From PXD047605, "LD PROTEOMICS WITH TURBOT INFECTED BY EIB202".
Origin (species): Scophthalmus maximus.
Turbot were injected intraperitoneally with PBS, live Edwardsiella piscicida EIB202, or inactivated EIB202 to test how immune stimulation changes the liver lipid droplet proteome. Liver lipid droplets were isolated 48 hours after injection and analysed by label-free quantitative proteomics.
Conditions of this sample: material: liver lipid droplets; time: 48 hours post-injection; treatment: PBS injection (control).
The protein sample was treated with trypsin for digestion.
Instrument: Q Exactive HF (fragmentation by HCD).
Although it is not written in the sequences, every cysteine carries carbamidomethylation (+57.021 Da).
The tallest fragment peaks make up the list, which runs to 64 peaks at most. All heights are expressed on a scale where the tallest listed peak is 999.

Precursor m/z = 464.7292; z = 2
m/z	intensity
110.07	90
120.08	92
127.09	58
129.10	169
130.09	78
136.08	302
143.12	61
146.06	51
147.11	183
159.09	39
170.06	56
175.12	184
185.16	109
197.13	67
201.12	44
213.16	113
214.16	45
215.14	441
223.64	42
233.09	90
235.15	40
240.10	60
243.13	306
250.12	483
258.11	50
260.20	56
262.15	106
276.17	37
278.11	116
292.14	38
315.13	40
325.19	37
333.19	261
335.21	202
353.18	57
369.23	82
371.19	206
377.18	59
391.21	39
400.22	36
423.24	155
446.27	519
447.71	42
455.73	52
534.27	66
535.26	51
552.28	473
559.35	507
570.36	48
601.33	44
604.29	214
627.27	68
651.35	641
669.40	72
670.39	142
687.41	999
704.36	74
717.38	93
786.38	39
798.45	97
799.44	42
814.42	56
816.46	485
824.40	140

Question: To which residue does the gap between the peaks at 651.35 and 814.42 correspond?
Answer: The distance between the peaks is 163.07, which fits the residue mass of tyrosine (Y), 163.06.

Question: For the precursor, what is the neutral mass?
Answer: (m/z − 1.00728) × 2 = 927.444 Da.

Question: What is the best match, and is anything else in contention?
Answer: NYVEFTR (99%)

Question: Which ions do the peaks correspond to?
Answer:
immonium F 120.08
immonium Y 136.08
y1 175.12
a2 250.12
y2 276.17
b2 278.11
b3 377.18
y3 423.24
p-H2O²⁺ 455.73
y4-H2O 534.27
y4 552.28
y5 651.35
y6 814.42

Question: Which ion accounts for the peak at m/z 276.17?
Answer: It is y2 at m/z 276.17: the last 2 residues (TR), charge 1+.

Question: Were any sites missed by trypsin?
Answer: Zero.